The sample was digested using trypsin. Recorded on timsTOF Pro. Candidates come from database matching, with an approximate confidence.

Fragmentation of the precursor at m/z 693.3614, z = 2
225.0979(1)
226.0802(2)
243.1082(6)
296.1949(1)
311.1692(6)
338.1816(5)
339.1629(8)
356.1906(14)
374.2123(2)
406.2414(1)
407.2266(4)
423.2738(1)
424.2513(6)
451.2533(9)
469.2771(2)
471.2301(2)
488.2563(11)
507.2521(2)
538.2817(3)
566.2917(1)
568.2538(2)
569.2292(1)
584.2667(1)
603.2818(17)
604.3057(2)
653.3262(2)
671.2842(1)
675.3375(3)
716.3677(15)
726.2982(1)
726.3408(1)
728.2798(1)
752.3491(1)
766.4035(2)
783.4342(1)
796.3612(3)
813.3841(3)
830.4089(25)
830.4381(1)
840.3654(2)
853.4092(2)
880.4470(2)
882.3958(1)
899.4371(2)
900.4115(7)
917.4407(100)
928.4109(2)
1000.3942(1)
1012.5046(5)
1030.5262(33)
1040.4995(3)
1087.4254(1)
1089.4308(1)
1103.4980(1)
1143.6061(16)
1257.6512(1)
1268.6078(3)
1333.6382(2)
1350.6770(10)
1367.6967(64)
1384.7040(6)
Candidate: QNLLSNLDNQAR (prob. 0.50); QNLISNLDNQAR (prob. 0.50)
Interpreted peaks, taking the likeliest candidate:
225.0979(1) = b2-H2O
226.0802(2) = b2-NH3
243.1082(6) = b2
296.1949(1) = none
311.1692(6) = none
338.1816(5) = b3-H2O
339.1629(8) = b3-NH3
356.1906(14) = b3
374.2123(2) = y3
406.2414(1) = none
407.2266(4) = none
423.2738(1) = none
424.2513(6) = none
451.2533(9) = none
469.2771(2) = b4
471.2301(2) = y4-NH3
488.2563(11) = y4
507.2521(2) = y9-NH3^2
538.2817(3) = none
566.2917(1) = none
568.2538(2) = none
569.2292(1) = none
584.2667(1) = none
603.2818(17) = y5
604.3057(2) = none
653.3262(2) = b6-NH3
671.2842(1) = none
675.3375(3) = none
716.3677(15) = y6
726.2982(1) = none
726.3408(1) = none
728.2798(1) = none
752.3491(1) = none
766.4035(2) = b7-NH3
783.4342(1) = b7
796.3612(3) = none
813.3841(3) = y7-NH3
830.4089(25) = y7
830.4381(1) = none
840.3654(2) = none
853.4092(2) = none
880.4470(2) = b8-H2O
882.3958(1) = none
899.4371(2) = y8-H2O
900.4115(7) = y8-NH3
917.4407(100) = y8
928.4109(2) = none
1000.3942(1) = none
1012.5046(5) = b9
1030.5262(33) = y9
1040.4995(3) = none
1087.4254(1) = none
1089.4308(1) = none
1103.4980(1) = none
1143.6061(16) = y10
1257.6512(1) = y11
1268.6078(3) = none
1333.6382(2) = none
1350.6770(10) = none
1367.6967(64) = none
1384.7040(6) = none